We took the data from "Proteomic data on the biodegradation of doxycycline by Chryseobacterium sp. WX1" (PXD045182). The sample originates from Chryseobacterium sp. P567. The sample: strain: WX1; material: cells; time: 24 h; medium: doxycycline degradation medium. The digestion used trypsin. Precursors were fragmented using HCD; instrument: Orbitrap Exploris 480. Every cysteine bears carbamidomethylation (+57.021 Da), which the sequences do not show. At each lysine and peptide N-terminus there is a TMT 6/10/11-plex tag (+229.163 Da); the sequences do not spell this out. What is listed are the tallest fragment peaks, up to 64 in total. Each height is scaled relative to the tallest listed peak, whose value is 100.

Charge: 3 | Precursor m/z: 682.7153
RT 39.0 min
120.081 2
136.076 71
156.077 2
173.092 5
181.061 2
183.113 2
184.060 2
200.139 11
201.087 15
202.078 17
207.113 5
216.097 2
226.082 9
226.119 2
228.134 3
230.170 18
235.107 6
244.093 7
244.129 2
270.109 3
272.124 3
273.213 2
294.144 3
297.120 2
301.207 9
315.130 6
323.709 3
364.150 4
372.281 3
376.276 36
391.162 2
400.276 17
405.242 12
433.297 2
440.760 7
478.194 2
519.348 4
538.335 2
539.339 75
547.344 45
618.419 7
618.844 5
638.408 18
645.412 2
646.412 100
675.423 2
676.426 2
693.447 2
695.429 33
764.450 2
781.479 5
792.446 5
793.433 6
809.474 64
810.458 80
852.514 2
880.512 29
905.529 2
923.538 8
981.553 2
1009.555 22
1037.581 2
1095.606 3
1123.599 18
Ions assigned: y1 +K = 376.276, y2 +Y = 539.339, y3 +V = 638.408, y4 +G = 695.429, y5 +N(+0.98) = 810.458, y6 +I = 923.538, y7 +N = 1037.581, b1 +A = 301.207, b2 +V = 400.276, b3 +F = 547.344, b4 +V = 646.412, b5 +Y = 809.474, b6 +A = 880.512, b7 +E = 1009.555, b8 +N = 1123.599, y5-NH3 = 793.433, a1 = 273.213, a2 = 372.281, a3 = 519.348, a4 = 618.419, a5 = 781.479, a6 = 852.514, a8 = 1095.606, internal AE-CO = 173.092, internal NI-CO = 200.139, internal AE = 201.087, internal YA-CO = 207.113, internal EN-CO = 216.097, internal EN-H2O = 226.082, internal NI = 228.134, internal YA = 235.107, internal EN = 244.093, internal N(+0.98)GV = 272.124, internal AEN-H2O = 297.120, internal AEN = 315.130, internal YAE = 364.150, internal YAEN = 478.194, immonium F = 120.081, immonium Y = 136.076, whole tag = 230.170
Assignment: AVFVYAENIN(+0.98)GVYK - near certain, 99%
Precursor error: +0.1 ppm
Intensity explained: 90%
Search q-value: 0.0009
Measured neutral mass: 2045.124 Da
Order not fixed by the main ion series: none